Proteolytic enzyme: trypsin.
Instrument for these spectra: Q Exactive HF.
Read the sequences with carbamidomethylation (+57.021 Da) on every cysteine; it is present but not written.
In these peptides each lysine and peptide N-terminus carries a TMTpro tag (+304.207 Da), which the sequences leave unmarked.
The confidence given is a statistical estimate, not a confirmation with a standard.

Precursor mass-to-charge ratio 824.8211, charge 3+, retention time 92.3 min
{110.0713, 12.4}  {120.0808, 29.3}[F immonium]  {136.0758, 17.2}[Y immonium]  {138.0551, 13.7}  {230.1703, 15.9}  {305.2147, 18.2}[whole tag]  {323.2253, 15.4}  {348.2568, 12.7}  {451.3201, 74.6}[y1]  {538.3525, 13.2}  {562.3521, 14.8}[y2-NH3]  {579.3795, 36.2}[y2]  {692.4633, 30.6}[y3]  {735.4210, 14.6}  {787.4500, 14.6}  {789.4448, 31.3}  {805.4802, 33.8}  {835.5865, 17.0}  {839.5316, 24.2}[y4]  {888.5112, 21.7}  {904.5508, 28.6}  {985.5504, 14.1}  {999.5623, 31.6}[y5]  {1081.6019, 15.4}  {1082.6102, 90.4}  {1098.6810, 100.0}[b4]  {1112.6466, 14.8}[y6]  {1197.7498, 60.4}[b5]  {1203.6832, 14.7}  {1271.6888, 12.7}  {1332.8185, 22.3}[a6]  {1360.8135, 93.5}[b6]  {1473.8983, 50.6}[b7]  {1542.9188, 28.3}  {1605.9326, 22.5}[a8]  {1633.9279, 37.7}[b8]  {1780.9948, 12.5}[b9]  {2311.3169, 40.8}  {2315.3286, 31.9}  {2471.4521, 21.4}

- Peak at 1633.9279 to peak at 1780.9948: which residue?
  The distance between the peaks is 147.0669, which fits the residue mass of phenylalanine (F), 147.0684.

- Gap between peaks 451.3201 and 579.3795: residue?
  They sit 128.0594 apart, and that matches glutamine (Q) (residue mass 128.0586).

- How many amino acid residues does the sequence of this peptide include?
  Number of residues: 12.

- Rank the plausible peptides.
  KVFDVYLCFLQK
Conf.: 0.99
Runners-up: -

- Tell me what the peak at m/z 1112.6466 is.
  Identity of m/z 1112.6466: y6 - the last 6 residues (LCFLQK), charge 1+.